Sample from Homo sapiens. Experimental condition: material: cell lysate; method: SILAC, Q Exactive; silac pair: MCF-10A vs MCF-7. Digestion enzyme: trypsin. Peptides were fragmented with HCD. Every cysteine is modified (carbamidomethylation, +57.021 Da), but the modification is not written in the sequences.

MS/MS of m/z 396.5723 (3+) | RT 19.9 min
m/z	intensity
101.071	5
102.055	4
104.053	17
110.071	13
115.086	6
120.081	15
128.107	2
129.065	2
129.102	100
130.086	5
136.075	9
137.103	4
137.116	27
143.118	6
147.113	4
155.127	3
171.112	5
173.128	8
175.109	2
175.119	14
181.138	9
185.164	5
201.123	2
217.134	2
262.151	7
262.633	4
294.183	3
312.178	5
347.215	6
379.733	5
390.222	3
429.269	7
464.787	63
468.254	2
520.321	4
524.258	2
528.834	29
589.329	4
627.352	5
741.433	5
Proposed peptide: MKAVVQRVTR - 99%
PTMs: none
Formula: C50H94N18O13S
Calculated monoisotopic mass: 1186.6968 Da
Matched intensity: 35%
Bonds covered: 5 of 9
Observed mass: 1186.695 Da
Ion assignments:
| m/z | ion |
|---|---|
| 101.071 | immonium Q |
| 104.053 | immonium M |
| 175.119 | y1 |
| 379.733 | y6^2 |
| 429.269 | y7^2 |
| 464.787 | y8^2 |
| 520.321 | y9-17^2 |
| 528.834 | y9^2 |
| 741.433 | y6-17 |